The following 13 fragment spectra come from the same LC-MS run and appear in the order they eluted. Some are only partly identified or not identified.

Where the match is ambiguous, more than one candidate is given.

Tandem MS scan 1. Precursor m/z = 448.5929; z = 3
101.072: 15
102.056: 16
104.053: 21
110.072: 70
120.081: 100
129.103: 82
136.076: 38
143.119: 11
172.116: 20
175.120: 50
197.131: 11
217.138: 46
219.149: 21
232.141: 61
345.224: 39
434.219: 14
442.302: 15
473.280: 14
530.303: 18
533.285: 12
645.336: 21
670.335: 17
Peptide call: no confident match

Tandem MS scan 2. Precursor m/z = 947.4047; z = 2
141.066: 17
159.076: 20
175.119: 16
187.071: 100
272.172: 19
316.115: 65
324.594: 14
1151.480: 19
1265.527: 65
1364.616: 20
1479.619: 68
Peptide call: DAELVDDATYDGWMHR 65%
Annotated peaks: 175.119 = y1; 187.071 = b2; 316.115 = b3; 1265.527 = b12; 159.076 = a2

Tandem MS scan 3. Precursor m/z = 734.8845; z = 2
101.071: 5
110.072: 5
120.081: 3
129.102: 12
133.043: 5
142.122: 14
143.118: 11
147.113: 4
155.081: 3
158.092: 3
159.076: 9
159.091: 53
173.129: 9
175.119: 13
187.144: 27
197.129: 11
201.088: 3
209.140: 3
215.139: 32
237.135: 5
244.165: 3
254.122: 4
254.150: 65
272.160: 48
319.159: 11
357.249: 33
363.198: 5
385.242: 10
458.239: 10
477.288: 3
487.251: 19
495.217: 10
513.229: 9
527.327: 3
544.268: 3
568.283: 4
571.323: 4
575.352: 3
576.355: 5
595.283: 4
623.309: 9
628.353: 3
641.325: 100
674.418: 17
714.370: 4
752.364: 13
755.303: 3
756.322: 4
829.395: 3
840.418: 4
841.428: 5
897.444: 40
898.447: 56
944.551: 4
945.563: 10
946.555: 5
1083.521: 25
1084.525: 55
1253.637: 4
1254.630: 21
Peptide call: ITGLWGAQPGPAGDK picked at isotope +1 90%
Annotated peaks: 147.113 = y1; 319.159 = y3; 487.251 = y5; 544.268 = y6; 641.325 = y7; 840.418 = y9; 897.444 = y10; 1083.521 = y11; 1253.637 = y13; 215.139 = b2; 272.160 = b3; 385.242 = b4; 571.323 = b5; 628.353 = b6; 129.102 = y1-H2O; 623.309 = y7-H2O; 752.364 = y8-NH3; 197.129 = b2-H2O; 254.150 = b3-H2O; 187.144 = a2; 244.165 = a3; 357.249 = a4; 155.081 = internal PG; 159.076 = internal TG; 458.239 = internal TGLW; 495.217 = internal PGPAGD; 101.071 = imm. Q; 159.091 = imm. W; 841.428 = y9 iso1; 898.447 = y10 iso1; 1084.525 = y11 iso1; 1254.630 = y13 iso1
Further peaks fit a co-eluting peptide: HVETQC(cam)LADAEGNVVVISTR/3 at m/z 733.37, with 175.119 = y1; 237.135 = b2; 363.198 = y3; 575.352 = y5; 595.283 = b5; 674.418 = y6; 944.551 = y9

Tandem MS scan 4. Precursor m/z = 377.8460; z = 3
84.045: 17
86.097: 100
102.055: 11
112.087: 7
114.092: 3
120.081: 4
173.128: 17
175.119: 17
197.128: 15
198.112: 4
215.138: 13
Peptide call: TLEDGDQPTR 45%
Annotated peaks: 175.119 = y1; 215.138 = b2; 197.128 = b2-H2O; 84.045 = imm. E-H2O; 86.097 = imm. L/I; 102.055 = imm. E; 112.087 = imm. R-NH3

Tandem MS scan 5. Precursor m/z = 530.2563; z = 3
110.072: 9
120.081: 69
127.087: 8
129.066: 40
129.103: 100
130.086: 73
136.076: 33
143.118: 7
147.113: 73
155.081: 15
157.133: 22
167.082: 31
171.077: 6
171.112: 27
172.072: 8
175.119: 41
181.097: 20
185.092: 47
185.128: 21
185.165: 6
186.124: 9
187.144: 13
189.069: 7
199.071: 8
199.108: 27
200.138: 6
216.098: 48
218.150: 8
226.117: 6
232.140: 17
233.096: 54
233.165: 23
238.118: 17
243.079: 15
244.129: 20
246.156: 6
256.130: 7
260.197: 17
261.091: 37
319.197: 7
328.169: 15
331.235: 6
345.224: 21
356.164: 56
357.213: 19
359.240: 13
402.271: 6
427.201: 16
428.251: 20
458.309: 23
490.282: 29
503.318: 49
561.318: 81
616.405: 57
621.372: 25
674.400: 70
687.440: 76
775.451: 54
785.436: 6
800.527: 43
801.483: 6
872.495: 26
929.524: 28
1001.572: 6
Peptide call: unknown
Some peaks fit a peptide that may have been co-isolated: EMLAITAAIK/2 at m/z 530.81, with 147.113 = y1; 260.197 = y2; 261.091 = b2; 331.235 = y3; 402.271 = y4; 503.318 = y5; 616.405 = y6; 687.440 = y7; 800.527 = y8

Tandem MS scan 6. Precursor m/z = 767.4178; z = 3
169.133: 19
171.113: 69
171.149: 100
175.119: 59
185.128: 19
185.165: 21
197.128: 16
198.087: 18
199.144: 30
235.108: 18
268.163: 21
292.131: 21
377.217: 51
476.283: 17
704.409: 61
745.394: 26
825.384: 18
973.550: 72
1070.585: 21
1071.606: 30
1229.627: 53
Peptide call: unassigned

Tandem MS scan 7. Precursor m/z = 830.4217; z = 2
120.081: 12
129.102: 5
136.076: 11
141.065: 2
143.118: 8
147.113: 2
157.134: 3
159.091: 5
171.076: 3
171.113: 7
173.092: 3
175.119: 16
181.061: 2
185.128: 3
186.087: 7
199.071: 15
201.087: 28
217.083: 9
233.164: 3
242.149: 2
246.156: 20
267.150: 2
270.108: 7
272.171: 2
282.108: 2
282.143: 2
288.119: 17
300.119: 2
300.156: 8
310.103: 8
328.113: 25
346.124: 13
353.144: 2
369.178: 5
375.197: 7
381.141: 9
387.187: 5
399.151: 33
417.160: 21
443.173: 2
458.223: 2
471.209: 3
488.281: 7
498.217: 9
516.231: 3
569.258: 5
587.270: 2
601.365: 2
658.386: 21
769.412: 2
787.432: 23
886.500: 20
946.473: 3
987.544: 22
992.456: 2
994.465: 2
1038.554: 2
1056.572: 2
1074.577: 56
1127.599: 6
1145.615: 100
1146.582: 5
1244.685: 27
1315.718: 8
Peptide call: no reliable match

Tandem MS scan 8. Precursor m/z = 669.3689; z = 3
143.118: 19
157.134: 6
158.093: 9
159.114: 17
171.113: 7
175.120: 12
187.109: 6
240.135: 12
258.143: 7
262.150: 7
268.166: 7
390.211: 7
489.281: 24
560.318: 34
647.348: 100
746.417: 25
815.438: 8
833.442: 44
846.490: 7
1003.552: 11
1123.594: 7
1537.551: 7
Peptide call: no reliable match

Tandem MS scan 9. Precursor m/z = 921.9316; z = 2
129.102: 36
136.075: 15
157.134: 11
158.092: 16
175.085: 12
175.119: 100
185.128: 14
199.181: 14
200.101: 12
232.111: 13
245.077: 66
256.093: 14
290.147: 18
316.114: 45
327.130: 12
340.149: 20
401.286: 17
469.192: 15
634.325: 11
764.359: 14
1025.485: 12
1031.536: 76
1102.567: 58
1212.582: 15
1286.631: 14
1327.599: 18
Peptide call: not identified

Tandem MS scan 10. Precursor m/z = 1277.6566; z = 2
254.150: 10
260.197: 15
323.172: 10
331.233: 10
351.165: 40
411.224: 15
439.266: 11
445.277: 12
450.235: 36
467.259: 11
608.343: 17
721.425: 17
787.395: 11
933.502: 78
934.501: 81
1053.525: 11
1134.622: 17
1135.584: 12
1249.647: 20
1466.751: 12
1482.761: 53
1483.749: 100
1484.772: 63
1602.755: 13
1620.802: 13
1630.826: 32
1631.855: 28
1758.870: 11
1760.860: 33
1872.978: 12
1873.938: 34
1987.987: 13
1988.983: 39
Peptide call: no confident match
Some peaks fit a peptide that may have been co-isolated: VNGPVVDIEFPHDSIPDIYNALK/2 at m/z 1276.66, with 260.197 = y2; 331.233 = y3; 445.277 = y4; 467.259 = b5; 608.343 = y5; 721.425 = y6; 933.502 = y8; 1482.761 = y13; 1758.870 = y15

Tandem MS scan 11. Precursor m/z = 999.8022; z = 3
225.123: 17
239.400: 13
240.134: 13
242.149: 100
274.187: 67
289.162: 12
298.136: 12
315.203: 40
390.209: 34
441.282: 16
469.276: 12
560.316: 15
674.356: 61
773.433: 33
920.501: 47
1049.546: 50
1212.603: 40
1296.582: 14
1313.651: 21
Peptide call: no reliable match

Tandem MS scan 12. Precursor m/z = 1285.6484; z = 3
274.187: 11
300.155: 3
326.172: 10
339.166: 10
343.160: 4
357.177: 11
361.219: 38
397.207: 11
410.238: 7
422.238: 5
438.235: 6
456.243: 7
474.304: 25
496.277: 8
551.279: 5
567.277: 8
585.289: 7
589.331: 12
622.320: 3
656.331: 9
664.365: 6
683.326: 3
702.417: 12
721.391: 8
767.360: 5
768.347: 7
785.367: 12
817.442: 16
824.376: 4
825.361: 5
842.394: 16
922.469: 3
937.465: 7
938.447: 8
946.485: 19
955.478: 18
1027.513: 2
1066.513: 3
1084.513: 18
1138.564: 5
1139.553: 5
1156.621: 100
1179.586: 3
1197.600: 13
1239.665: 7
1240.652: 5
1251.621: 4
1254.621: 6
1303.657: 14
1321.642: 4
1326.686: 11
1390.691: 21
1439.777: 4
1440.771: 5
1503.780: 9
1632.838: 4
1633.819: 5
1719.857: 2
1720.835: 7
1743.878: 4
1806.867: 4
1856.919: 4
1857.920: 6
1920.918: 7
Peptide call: no reliable match

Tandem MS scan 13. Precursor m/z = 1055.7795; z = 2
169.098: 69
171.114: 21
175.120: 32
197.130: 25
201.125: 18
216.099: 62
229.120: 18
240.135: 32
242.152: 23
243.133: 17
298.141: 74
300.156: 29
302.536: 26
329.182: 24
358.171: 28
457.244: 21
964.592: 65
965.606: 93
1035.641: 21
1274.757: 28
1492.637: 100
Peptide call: none found

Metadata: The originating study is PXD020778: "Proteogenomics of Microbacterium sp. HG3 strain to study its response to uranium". This one is from Microbacterium sp. Experimental condition: strain: HG3. Digest: trypsin. Which instrument? Q Exactive HF.